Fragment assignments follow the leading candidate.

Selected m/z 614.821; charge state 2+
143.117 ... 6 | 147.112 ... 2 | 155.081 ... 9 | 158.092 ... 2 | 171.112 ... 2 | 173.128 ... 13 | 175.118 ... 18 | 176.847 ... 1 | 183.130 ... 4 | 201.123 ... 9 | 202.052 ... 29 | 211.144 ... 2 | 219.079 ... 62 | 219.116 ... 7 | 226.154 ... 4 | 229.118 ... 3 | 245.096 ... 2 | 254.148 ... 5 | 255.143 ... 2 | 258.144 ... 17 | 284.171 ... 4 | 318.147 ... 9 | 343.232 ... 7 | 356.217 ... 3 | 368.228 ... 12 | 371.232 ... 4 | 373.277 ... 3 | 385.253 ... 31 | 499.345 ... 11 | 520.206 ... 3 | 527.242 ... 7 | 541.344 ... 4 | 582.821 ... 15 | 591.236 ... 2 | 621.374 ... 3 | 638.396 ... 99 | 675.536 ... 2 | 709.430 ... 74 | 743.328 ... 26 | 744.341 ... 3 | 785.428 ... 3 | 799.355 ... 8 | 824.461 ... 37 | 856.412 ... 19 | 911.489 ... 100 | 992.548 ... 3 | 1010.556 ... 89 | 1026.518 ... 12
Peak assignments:
  175.118 y1
  385.253 y3
  541.344 y5
  638.396 y6
  709.430 y7
  824.461 y8
  911.489 y9
  1010.556 y10
  219.079 b2
  318.147 b3
  520.206 b5
  591.236 b6
  158.092 y1-NH3
  368.228 y3-NH3
  621.374 y6-NH3
  992.548 y10-H2O
  155.081 b2-CH4SO
  254.148 b3-CH4SO
  527.242 b6-CH4SO
  582.821 prec-CH4SO(2+)
  211.144 int PL
Proposed peptide: AM[Oxidation]VSDAPGVPLR, probability 99%
Modifications: oxidation on M2
Chemical formula: C52H89N15O17S
Theoretical neutral mass: 1227.6282 Da
Matched intensity: 74%
Bonds covered: 8 of 11
Measured neutral mass: 1227.627 Da
Order taken from the database: A1-M2, G8-V9, P10-L11

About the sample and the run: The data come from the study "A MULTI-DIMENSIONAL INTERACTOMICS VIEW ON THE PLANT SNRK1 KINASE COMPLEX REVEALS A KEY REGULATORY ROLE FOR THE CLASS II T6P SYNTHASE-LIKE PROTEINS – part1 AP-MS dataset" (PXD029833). The sample derives from Arabidopsis thaliana. Peptides were generated by digestion with trypsin.